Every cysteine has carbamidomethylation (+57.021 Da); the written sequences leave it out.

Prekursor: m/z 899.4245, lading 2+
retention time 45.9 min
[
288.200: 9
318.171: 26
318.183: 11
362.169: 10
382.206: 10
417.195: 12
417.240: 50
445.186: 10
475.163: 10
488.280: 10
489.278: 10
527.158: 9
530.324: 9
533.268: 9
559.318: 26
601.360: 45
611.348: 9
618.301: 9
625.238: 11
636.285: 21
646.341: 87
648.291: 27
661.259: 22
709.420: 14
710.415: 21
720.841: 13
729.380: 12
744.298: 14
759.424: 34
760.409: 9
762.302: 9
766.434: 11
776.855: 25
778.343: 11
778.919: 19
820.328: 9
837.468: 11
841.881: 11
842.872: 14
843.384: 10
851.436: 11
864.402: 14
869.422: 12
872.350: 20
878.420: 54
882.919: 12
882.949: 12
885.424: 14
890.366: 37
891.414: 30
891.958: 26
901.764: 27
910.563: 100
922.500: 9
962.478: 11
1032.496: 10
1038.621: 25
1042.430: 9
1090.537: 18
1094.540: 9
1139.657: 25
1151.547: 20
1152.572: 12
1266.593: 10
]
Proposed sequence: VFDK(+43.01)DGNGYISAAELR
Certainty: strong
Lower-ranked matches: none
Modifications: carbamylation on K4; Molecular formula: C78H120N22O27; Precursor error: -19.4 ppm; Explained intensity: 23%; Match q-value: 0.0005; Order not fixed by the main ion series: V1-D3, G6-G8, L15-R16
Labelled peaks:
[
288.200: 9 <y2>
318.171: 26 <?>
318.183: 11 <?>
362.169: 10 <b3>
382.206: 10 <?>
417.195: 12 <?>
417.240: 50 <y3>
445.186: 10 <?>
475.163: 10 <?>
488.280: 10 <y4>
489.278: 10 <?>
527.158: 9 <?>
530.324: 9 <?>
533.268: 9 <b4>
559.318: 26 <y5>
601.360: 45 <?>
611.348: 9 <?>
618.301: 9 <?>
625.238: 11 <?>
636.285: 21 <?>
646.341: 87 <y6>
648.291: 27 <b5>
661.259: 22 <?>
709.420: 14 <?>
710.415: 21 <?>
720.841: 13 <?>
729.380: 12 <?>
744.298: 14 <?>
759.424: 34 <y7>
760.409: 9 <?>
762.302: 9 <?>
766.434: 11 <?>
776.855: 25 <?>
778.343: 11 <?>
778.919: 19 <?>
820.328: 9 <?>
837.468: 11 <?>
841.881: 11 <?>
842.872: 14 <?>
843.384: 10 <?>
851.436: 11 <?>
864.402: 14 <?>
869.422: 12 <?>
872.350: 20 <?>
878.420: 54 <?>
882.919: 12 <?>
882.949: 12 <?>
885.424: 14 <?>
890.366: 37 <?>
891.414: 30 <?>
891.958: 26 <?>
901.764: 27 <?>
910.563: 100 <?>
922.500: 9 <y8>
962.478: 11 <y9-NH3>
1032.496: 10 <?>
1038.621: 25 <?>
1042.430: 9 <?>
1090.537: 18 <?>
1094.540: 9 <?>
1139.657: 25 <?>
1151.547: 20 <?>
1152.572: 12 <?>
1266.593: 10 <?>
]

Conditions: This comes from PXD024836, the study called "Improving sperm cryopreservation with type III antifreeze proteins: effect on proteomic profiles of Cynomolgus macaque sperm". Sample conditions: organism: Macaca fascicularis; material: sperm. Protein digestion was performed with trypsin. Measured on timsTOF Pro.